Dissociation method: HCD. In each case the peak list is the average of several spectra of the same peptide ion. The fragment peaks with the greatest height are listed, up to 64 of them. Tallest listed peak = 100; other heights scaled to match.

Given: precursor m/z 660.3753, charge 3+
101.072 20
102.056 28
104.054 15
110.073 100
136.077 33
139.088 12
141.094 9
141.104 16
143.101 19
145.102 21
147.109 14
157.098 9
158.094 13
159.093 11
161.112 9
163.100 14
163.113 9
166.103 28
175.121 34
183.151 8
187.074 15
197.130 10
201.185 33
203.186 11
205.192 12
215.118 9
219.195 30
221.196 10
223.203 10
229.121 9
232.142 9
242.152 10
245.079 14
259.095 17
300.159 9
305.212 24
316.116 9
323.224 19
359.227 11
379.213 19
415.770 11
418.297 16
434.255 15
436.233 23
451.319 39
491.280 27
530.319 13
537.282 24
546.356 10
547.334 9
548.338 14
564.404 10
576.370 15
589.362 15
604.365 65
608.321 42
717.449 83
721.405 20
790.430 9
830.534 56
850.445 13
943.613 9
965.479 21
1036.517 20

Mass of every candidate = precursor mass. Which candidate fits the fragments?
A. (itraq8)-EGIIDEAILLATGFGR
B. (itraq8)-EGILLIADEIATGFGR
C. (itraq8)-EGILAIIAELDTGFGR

Choice B ((itraq8)-EGILLIADEIATGFGR).

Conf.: 0.99
Peaks accounted for:
| m/z | ion |
|---|---|
| 102.056 | imm E |
| 158.094 | y1-NH3 |
| 175.121 | y1 |
| 187.074 | internal AD |
| 215.118 | y2-NH3 |
| 232.142 | y2 |
| 245.079 | internal DE |
| 300.159 | internal IAD |
| 305.212 | whole tag |
| 316.116 | internal ADE |
| 379.213 | y3 |
| 434.255 | b1 |
| 436.233 | y4 |
| 491.280 | b2 |
| 537.282 | y5 |
| 576.370 | a3 |
| 604.365 | b3 |
| 608.321 | y6 |
| 717.449 | b4 |
| 721.405 | y7 |
| 830.534 | b5 |
| 850.445 | y8 |
| 943.613 | b6 |
| 965.479 | y9 |
| 1036.517 | y10 |